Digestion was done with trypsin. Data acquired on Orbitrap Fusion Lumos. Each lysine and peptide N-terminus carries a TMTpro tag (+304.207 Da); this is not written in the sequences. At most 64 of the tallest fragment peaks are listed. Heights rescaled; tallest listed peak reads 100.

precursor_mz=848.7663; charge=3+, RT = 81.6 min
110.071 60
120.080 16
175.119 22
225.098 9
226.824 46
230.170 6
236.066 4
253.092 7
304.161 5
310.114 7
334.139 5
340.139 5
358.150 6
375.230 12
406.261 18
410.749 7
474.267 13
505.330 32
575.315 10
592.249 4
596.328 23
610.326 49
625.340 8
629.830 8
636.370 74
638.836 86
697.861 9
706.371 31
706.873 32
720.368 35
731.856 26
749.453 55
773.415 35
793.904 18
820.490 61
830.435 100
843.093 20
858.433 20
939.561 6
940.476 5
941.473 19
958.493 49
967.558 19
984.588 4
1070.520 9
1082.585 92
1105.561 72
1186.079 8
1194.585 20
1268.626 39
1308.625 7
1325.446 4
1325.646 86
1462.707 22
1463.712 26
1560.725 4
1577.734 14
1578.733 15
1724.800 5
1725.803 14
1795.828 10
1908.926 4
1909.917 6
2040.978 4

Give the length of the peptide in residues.
Length: 20 residues.

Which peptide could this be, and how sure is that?
TVMLAFDHGYFQGPTTGLER 99%

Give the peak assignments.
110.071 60 imm. H
120.080 16 imm. F
175.119 22 y_1
225.098 9 internal-DH-CO
226.824 46 unassigned
230.170 6 unassigned
236.066 4 unassigned
253.092 7 internal-DH
304.161 5 y_2
310.114 7 internal-DHG
334.139 5 internal-AFD
340.139 5 unassigned
358.150 6 internal-HGY
375.230 12 unassigned
406.261 18 b_1
410.749 7 unassigned
474.267 13 y_4
505.330 32 b_2
575.315 10 y_5
592.249 4 unassigned
596.328 23 unassigned
610.326 49 b_8 2+
625.340 8 unassigned
629.830 8 b_9-H2O 2+
636.370 74 b_3
638.836 86 b_9 2+
697.861 9 unassigned
706.371 31 unassigned
706.873 32 unassigned
720.368 35 b_10 2+
731.856 26 y_13 2+
749.453 55 b_4
773.415 35 y_7
793.904 18 b_11 2+
820.490 61 b_5
830.435 100 y_8
843.093 20 precursor-NH3 3+
858.433 20 unassigned
939.561 6 a_6
940.476 5 y_9-H2O
941.473 19 y_9-NH3
958.493 49 y_9
967.558 19 b_6
984.588 4 unassigned
1070.520 9 unassigned
1082.585 92 b_7
1105.561 72 y_10
1186.079 8 unassigned
1194.585 20 unassigned
1268.626 39 y_11
1308.625 7 y_12-NH3
1325.446 4 unassigned
1325.646 86 y_12
1462.707 22 y_13
1463.712 26 y_13 13C
1560.725 4 unassigned
1577.734 14 y_14
1578.733 15 y_14 13C
1724.800 5 y_15
1725.803 14 unassigned
1795.828 10 y_16
1908.926 4 y_17
1909.917 6 y_17 13C
2040.978 4 unassigned

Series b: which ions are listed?
b1, b2, b3, b4, b5, b6, b7, b8, b9, b10 and b11.

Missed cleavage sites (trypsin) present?
It has none.

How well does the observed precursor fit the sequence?
The expected m/z is 848.7674, making the error -1.3 ppm.

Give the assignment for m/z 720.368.
m/z 720.368 is identified as b_10 2+, representing the first 10 residues (TVMLAFDHGY), charge 2+.